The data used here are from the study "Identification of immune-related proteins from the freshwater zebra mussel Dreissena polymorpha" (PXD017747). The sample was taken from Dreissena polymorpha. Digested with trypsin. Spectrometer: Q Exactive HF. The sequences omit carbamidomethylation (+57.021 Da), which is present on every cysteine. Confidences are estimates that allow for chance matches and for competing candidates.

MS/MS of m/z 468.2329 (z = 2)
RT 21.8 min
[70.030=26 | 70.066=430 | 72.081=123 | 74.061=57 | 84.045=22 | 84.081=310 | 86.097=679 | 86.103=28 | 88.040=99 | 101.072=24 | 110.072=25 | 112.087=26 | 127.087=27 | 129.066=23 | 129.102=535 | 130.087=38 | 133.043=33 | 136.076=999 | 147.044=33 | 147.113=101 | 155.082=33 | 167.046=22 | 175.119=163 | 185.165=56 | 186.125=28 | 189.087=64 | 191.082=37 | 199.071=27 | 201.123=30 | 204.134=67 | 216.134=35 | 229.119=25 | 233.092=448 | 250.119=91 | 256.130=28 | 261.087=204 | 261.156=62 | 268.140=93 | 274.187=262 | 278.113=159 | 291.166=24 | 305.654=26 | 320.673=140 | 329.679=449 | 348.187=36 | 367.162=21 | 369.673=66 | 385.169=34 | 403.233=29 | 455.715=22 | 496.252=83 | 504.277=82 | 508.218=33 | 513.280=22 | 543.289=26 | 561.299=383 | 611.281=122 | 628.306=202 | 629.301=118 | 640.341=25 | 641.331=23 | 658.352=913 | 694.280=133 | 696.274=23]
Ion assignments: 175.119 [y1 +R], 274.187 [y2 +V], 403.233 [y3 +E], 504.277 [y4 +T], 561.299 [y5 +G], 658.352 [y6 +P], 329.679 [y6^2], 278.113 [b2 +YN], 543.289 [y5-H2O], 640.341 [y6-H2O], 641.331 [y6-NH3], 320.673 [y6-H2O^2], 261.087 [b2-NH3], 250.119 [a2], 127.087 [int PG-CO], 155.082 [int PG], 201.123 [int EV-CO], 229.119 [int EV], 256.130 [int PGT], 385.169 [int PGTE], 70.066 [imm P], 72.081 [imm V], 74.061 [imm T], 84.045 [imm E-H2O], 112.087 [imm R-NH3], 136.076 [imm Y]
First choice: YNPGTEVR
Match confidence: 0.99
Modifications: none
Molecular formula: C40H62N12O14
Theoretical neutral mass: 934.4508 Da
Error: +0.4 ppm
Backbone bonds with an ion: 6 of 7
Protein match: Sushi, von Willebrand factor type A, EGF and pentraxin domain-containing protein 1 (DPMN_082738, A0A9D3Y9T2)
Species: Dreissena polymorpha
Neutral mass: 934.451 Da
Order not shown by the fragments: Y1-N2